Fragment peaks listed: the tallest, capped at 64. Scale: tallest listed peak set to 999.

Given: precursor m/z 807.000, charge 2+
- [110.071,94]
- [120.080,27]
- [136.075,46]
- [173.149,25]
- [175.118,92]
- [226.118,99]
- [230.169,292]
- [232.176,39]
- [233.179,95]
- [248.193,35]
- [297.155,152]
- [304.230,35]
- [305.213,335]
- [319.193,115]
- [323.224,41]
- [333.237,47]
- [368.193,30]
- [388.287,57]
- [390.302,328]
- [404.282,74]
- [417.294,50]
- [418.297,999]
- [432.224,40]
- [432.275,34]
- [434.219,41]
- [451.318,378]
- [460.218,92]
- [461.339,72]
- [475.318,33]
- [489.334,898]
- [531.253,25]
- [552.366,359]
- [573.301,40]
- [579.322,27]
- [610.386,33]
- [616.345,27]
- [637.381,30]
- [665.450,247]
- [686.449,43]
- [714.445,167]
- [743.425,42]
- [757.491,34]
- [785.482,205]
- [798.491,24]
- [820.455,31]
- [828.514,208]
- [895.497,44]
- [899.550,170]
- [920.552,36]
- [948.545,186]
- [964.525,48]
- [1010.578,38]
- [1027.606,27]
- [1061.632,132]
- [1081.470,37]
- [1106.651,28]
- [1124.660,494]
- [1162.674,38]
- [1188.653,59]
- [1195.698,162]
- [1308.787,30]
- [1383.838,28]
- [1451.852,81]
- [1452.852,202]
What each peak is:
451.318 → y1
552.366 → y2
665.450 → y3
828.514 → y4
899.550 → y5
1027.606 → y6
1124.660 → y7
1195.698 → y8
418.297 → b1
489.334 → b2
714.445 → b4
785.482 → b5
948.545 → b6
1061.632 → b7
1162.674 → b8
1010.578 → y6-NH3
1106.651 → y7-H2O
390.302 → a1
461.339 → a2
686.449 → a4
757.491 → a5
920.552 → a6
798.491 → p-NH3²⁺
226.118 → internal PQ
297.155 → internal APQ
368.193 → internal APQA
460.218 → internal PQAY
573.301 → internal PQAYL
136.075 → Imm-Y
305.213 → tag ion
ID: [+304.2071]-LAPQAYLTK[+304.2071]
Estimated probability: 0.99
Close rivals: n/a
Modified residues: a TMTpro tag on the N-terminus and a TMTpro tag on K9; Elemental formula: C63[13C]14H127N13[15N]4O19; Matched intensity: 75%; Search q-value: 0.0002; Protein match: TLC domain-containing protein 1 (Tlcd1, Q99JT6); Residues: 184-192; Precursor neutral mass: 1611.985 Da; Order taken from the database: none

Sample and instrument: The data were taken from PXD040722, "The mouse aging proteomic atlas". Source organism: Mus musculus. Recorded for this sample: strain: C57BL/6J; genotype: wild type; mixed in run: ages 6, 15, 24 and 30 months. The digestion used trypsin. Measured on Orbitrap Fusion Lumos.